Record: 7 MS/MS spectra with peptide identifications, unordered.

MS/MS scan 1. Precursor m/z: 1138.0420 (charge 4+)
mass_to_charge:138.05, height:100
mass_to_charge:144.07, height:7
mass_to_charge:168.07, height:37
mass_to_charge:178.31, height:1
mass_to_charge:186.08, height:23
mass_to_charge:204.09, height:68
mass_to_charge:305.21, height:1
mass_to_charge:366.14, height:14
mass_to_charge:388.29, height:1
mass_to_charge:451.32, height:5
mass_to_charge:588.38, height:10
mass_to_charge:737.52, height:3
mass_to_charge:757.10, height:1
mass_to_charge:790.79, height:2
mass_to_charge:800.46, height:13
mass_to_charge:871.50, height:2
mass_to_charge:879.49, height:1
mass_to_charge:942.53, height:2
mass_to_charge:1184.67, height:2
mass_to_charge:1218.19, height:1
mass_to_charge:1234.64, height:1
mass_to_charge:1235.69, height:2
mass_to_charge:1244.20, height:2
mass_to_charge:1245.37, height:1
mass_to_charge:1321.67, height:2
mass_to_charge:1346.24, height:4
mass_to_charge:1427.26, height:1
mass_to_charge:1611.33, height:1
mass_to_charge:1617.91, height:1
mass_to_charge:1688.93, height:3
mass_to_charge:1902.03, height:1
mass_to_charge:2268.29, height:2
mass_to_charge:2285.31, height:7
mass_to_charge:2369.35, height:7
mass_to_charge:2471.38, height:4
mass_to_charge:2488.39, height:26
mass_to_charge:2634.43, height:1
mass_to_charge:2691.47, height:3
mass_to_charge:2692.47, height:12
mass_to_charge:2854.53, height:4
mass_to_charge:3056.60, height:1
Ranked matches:
1) [TMTpro]-K[TMTpro]NLSYEAAPDHK[TMTpro] plus an N-glycan near 2264 Da; its composition is open (good)
Neutral mass: 4548.139 Da
Marked peaks: 138.05 [ox HexNAc fragment] | 144.07 [ox HexNAc fragment] | 168.07 [ox HexNAc-2H2O] | 186.08 [ox HexNAc-H2O] | 204.09 [ox HexNAc] | 305.21 [cleaved tag] | 366.14 [ox HexHexNAc] | 451.32 [y1+] | 588.38 [y2+] | 737.52 [b1+] | 800.46 [y4+] | 871.50 [y5+] | 942.53 [y6+] | 1234.64 [y8+] | 1321.67 [y9+] | 1346.24 [Y2++] | 1427.26 [Y3++] | 2285.31 [Y0+] | 2488.39 [Y1+] | 2634.43 [Y1+Fuc+] | 2691.47 [Y2+]

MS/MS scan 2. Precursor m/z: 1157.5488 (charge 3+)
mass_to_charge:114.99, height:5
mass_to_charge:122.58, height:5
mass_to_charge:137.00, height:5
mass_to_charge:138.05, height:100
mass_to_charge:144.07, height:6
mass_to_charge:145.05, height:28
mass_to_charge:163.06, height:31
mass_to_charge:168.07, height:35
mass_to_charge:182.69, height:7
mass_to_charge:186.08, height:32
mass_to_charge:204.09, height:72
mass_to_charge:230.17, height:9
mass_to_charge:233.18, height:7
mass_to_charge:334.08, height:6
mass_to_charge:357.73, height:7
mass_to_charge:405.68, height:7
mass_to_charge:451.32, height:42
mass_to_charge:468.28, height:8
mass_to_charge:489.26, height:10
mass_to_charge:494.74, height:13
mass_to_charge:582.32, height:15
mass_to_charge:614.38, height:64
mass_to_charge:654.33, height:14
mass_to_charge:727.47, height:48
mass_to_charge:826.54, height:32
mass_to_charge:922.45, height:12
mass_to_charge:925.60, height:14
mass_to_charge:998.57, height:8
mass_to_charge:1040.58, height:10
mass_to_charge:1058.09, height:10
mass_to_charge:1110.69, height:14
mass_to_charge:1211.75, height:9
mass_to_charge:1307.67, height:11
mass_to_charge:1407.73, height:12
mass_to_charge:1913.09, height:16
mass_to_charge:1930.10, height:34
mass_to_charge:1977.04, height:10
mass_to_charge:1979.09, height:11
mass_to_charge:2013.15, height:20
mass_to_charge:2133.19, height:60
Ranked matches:
1) [TMTpro]-YN[Glycan:HexNAc2Hex7]HTGQVVIYK[TMTpro] (good)
Protein match: Integrin alpha-1 (Itga1, Q3V3R4); Location: 458-468; Neutral mass: 3469.625 Da
Marked peaks: 138.05 [ox HexNAc fragment] | 144.07 [ox HexNAc fragment] | 168.07 [ox HexNAc-2H2O] | 186.08 [ox HexNAc-H2O] | 204.09 [ox HexNAc] | 451.32 [y1+] | 468.28 [b1+] | 494.74 [b6-NH3++] | 582.32 [b2+] | 614.38 [y2+] | 727.47 [y3+] | 826.54 [y4+] | 925.60 [y5+] | 1110.69 [y7+] | 1930.10 [Y0+] | 2133.19 [Y1+]

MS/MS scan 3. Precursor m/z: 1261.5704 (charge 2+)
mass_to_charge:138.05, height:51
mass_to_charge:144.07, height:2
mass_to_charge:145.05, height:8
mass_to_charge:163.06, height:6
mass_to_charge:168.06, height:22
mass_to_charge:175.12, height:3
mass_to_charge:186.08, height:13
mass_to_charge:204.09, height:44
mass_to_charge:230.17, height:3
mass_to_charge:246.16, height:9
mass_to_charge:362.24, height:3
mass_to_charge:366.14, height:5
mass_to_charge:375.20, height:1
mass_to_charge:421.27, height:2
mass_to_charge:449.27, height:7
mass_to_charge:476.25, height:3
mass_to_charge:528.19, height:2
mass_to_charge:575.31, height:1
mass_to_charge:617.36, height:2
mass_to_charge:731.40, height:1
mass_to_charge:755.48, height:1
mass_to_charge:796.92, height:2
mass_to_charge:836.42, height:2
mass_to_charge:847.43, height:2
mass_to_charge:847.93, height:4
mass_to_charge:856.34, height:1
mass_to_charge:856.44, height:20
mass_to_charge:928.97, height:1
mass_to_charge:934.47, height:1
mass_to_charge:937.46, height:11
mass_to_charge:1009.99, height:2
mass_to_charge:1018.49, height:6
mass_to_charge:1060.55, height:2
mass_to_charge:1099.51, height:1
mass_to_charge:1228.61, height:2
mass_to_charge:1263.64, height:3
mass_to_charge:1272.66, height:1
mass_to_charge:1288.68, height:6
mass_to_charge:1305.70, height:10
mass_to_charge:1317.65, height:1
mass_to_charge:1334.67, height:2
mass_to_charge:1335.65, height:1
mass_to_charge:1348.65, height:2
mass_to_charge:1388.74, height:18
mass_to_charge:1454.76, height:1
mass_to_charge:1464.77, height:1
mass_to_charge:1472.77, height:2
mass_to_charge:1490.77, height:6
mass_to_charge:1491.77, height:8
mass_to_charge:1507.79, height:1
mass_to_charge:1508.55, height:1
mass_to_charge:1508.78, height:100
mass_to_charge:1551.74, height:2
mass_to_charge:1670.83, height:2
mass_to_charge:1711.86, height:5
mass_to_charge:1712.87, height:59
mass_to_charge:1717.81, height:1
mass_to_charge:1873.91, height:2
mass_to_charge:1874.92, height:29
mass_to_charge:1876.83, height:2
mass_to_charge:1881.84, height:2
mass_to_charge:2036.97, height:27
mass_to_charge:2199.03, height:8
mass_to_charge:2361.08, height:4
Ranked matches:
1) [TMTpro]-GSPAN[Glycan:HexNAc2Hex5]VTEAR (good)
Protein match: Phospholipid phosphatase 2 (Plpp2, Q9DAX2); Location: 151-160; Neutral mass: 2521.126 Da
Marked peaks: 138.05 [ox HexNAc fragment] | 144.07 [ox HexNAc fragment] | 168.06 [ox HexNAc-2H2O] | 175.12 [y1+] | 186.08 [ox HexNAc-H2O] | 204.09 [ox HexNAc] | 246.16 [y2+] | 362.24 [b1+] | 366.14 [ox HexHexNAc] | 375.20 [y3+] | 421.27 [a2+] | 449.27 [b2+] | 476.25 [y4+] | 528.19 [ox Hex2HexNAc] | 575.31 [y5+] | 617.36 [b4+] | 731.40 [b5+] | 856.44 [Y2++] | 937.46 [Y3++] | 1018.49 [Y4++] | 1099.51 [Y5++] | 1305.70 [Y0+] | 1508.78 [Y1+] | 1711.86 [Y2+] | 1873.91 [Y3+]

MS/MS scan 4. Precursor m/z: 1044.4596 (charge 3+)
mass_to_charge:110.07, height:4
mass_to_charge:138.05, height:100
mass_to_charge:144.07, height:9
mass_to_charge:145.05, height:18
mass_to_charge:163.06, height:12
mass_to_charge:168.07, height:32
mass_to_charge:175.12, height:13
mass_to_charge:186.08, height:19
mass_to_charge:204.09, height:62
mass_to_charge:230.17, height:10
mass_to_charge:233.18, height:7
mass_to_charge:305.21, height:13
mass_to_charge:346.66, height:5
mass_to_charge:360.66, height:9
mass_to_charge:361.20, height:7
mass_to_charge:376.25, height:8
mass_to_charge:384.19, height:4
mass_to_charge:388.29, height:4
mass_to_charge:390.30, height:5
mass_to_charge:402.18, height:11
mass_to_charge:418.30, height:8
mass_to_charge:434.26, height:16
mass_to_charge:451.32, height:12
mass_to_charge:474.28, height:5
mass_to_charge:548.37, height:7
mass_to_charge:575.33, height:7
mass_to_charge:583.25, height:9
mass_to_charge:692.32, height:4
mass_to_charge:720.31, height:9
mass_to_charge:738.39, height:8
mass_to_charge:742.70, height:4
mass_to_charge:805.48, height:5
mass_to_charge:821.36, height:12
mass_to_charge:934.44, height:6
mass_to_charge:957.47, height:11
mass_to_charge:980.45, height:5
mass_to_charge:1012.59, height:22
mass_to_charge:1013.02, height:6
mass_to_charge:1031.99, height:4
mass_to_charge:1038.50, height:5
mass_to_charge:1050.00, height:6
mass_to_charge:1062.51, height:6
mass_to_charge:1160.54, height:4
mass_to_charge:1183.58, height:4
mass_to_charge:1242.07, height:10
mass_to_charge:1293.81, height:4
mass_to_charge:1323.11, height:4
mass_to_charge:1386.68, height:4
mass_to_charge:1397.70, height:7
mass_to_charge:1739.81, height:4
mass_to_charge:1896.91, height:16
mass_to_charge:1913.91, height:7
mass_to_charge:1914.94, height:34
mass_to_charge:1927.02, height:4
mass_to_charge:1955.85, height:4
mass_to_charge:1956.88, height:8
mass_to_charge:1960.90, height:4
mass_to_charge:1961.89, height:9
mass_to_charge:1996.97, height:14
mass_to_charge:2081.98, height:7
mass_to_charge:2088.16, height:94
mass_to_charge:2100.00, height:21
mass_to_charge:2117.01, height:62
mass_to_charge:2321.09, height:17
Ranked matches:
1) [+304.2071]-EC[+45.9877]HTIQN[+1216.4229]YTLWR picked at isotope +1 (good)
Protein match: Cathepsin Z (Ctsz, Q9WUU7); Location: 180-191; Neutral mass: 3130.357 Da (M+1 peak)
Marked peaks: 110.07 [imm(H)] | 138.05 [ox HexNAc fragment] | 144.07 [ox HexNAc fragment] | 168.07 [ox HexNAc-2H2O] | 175.12 [y1+] | 186.08 [ox HexNAc-H2O] | 204.09 [ox HexNAc] | 305.21 [cleaved tag] | 360.66 [b3++] | 361.20 [y2+] | 402.18 [b4-H2O++] | 434.26 [b1+] | 474.28 [y3+] | 575.33 [y4+] | 583.25 [b2+] | 692.32 [a3+] | 720.31 [b3+] | 738.39 [y5+] | 821.36 [b4+] | 934.44 [b5+] | 957.47 [Y0++] | 1062.51 [b6+] | 1160.54 [Y2++] | 1739.81 [b11+] | 2117.01 [Y1+]

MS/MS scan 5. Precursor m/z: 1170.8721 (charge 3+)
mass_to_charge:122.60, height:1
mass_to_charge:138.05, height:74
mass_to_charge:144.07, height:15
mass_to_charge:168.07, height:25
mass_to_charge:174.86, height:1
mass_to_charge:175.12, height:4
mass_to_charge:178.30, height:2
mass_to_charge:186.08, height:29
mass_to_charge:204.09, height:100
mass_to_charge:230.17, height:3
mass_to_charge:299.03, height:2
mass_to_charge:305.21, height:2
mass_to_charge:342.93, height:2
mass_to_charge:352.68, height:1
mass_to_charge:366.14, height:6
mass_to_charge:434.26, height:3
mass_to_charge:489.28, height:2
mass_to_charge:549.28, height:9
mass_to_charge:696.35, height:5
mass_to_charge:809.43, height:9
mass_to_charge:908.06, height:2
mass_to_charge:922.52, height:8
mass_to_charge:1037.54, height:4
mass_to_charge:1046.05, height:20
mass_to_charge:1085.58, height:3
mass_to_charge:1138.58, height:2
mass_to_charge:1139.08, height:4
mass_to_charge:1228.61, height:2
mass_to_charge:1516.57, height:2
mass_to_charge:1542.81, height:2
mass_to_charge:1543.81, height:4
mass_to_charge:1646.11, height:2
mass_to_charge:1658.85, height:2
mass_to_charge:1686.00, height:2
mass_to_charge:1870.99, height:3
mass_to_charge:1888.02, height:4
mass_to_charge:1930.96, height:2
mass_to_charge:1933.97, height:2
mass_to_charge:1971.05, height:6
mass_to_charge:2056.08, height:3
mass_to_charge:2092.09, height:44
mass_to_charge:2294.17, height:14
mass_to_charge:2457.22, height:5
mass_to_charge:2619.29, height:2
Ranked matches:
1) [TMTpro]-EDFLIYSLN[Glycan:HexNAc4Hex5]NSLR (good)
Protein match: Low-density lipoprotein receptor-related protein 2 (Lrp2, A2ARV4); Location: 2388-2400; Neutral mass: 3509.594 Da
Marked peaks: 138.05 [ox HexNAc fragment] | 144.07 [ox HexNAc fragment] | 168.07 [ox HexNAc-2H2O] | 175.12 [y1+] | 186.08 [ox HexNAc-H2O] | 204.09 [ox HexNAc] | 305.21 [cleaved tag] | 366.14 [ox HexHexNAc] | 434.26 [b1+] | 489.28 [y4+] | 549.28 [b2+] | 696.35 [b3+] | 809.43 [b4+] | 922.52 [b5+] | 1046.05 [Y1++] | 1085.58 [b6+] | 1228.61 [Y3++] | 1888.02 [Y0+] | 2294.17 [Y2+]

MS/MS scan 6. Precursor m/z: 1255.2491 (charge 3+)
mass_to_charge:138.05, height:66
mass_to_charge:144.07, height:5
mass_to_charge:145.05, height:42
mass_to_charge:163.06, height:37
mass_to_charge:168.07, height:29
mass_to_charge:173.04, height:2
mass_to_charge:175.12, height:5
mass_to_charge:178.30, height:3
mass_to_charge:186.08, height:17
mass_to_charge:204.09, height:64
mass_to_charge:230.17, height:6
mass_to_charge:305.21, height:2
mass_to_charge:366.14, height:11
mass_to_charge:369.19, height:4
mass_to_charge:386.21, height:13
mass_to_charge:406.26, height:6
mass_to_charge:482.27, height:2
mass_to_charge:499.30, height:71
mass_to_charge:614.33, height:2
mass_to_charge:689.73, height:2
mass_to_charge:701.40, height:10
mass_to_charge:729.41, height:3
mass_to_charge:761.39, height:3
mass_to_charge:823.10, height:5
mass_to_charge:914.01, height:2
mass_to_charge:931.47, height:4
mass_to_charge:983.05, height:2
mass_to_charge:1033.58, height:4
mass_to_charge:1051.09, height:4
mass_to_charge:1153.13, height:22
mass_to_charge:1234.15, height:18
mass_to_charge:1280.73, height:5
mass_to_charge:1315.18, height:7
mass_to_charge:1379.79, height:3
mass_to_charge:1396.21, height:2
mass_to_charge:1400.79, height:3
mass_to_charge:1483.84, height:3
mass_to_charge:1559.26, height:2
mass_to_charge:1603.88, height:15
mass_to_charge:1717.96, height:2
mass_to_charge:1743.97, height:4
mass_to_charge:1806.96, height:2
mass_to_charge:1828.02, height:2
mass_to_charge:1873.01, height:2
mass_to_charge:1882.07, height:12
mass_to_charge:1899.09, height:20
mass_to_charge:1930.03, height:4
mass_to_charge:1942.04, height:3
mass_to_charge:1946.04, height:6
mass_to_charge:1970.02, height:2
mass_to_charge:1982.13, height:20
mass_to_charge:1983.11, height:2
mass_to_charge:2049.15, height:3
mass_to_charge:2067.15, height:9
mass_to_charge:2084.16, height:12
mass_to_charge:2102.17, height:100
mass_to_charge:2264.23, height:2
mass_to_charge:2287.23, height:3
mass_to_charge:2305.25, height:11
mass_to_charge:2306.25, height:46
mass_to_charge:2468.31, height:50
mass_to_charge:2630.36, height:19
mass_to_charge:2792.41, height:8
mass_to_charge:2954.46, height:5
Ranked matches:
1) [TMTpro]-TN[Glycan:HexNAc2Hex9]VSK[TMTpro]FDLPNR (good)
Protein match: Sarcalumenin (Srl, Q7TQ48); Location: 387-397; Neutral mass: 3762.725 Da
Marked peaks: 138.05 [ox HexNAc fragment] | 144.07 [ox HexNAc fragment] | 168.07 [ox HexNAc-2H2O] | 175.12 [y1+] | 186.08 [ox HexNAc-H2O] | 204.09 [ox HexNAc] | 305.21 [cleaved tag] | 366.14 [ox HexHexNAc] | 369.19 [y3-NH3+] | 386.21 [y3+] | 406.26 [b1+] | 482.27 [y4-NH3+] | 499.30 [y4+] | 614.33 [y5+] | 701.40 [Y1+++] | 761.39 [y6+] | 823.10 [Y3+++] | 1153.13 [Y2++] | 1234.15 [Y3++] | 1280.73 [y8+] | 1315.18 [Y4++] | 1379.79 [y9+] | 1396.21 [Y5++] | 1400.79 [b7+] | 1899.09 [Y0+] | 2102.17 [Y1+] | 2305.25 [Y2+]

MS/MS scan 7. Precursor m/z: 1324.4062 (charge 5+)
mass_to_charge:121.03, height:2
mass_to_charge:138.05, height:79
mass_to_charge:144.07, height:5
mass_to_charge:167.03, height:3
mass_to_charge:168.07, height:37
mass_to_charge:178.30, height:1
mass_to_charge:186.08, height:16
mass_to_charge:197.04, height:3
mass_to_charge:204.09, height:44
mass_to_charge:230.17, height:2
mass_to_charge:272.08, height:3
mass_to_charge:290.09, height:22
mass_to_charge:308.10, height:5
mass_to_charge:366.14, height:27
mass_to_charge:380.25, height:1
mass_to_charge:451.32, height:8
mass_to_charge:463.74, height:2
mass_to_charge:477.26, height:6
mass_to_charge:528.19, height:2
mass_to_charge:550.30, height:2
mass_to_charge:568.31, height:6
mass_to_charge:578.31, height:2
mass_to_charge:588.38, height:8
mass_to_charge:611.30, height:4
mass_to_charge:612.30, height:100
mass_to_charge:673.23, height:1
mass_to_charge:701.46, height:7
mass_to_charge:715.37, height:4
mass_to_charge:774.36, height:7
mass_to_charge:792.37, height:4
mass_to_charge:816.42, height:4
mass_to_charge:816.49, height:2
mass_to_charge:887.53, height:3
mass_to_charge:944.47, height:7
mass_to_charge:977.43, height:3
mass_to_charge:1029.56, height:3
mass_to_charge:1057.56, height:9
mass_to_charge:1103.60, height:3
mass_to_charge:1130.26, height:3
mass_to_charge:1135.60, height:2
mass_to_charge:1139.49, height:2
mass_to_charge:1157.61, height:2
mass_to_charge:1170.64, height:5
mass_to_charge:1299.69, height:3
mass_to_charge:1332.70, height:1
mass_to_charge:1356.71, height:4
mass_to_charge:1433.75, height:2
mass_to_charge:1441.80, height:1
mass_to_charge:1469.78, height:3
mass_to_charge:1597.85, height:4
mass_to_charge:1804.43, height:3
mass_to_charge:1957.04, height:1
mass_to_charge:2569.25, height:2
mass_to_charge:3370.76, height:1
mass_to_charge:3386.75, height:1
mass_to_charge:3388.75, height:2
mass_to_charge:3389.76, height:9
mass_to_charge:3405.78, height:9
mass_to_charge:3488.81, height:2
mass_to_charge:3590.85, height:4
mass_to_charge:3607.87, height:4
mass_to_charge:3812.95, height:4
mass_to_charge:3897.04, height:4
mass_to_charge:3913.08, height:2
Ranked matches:
1) [TMTpro]-GDTHTQILEGLQFNLTQTSEADIHK[TMTpro] with an N-glycan of about 3211 Da, composition not settled, taking the precursor as the M+2 isotope peak (good)
Neutral mass: 6616.995 Da
Marked peaks: 138.05 [ox HexNAc fragment] | 144.07 [ox HexNAc fragment] | 168.07 [ox HexNAc-2H2O] | 186.08 [ox HexNAc-H2O] | 204.09 [ox HexNAc] | 366.14 [ox HexHexNAc] | 451.32 [y1+] | 463.74 [b6-H2O++] | 477.26 [b2+] | 528.19 [ox Hex2HexNAc] | 578.31 [b3+] | 588.38 [y2+] | 701.46 [y3+] | 715.37 [b4+] | 816.42 [b5+] | 816.49 [y4+] | 887.53 [y5+] | 944.47 [b6+] | 1029.56 [a7+] | 1057.56 [b7+] | 1103.60 [y7+] | 1135.60 [Y0+++] | 1170.64 [b8+] | 1299.69 [b9+] | 1332.70 [y9+] | 1356.71 [b10+] | 1433.75 [y10+] | 1441.80 [a11+] | 1469.78 [b11+] | 1597.85 [b12+] | 1804.43 [Y1++] | 3607.87 [Y1+]

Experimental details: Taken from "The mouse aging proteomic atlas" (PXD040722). Sample from Mus musculus. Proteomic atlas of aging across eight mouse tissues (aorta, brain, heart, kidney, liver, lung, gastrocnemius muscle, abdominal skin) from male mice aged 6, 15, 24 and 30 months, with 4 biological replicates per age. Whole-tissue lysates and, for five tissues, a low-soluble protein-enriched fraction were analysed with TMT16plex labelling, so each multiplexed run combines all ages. Digestion enzyme: trypsin. Measured on Orbitrap Fusion Lumos.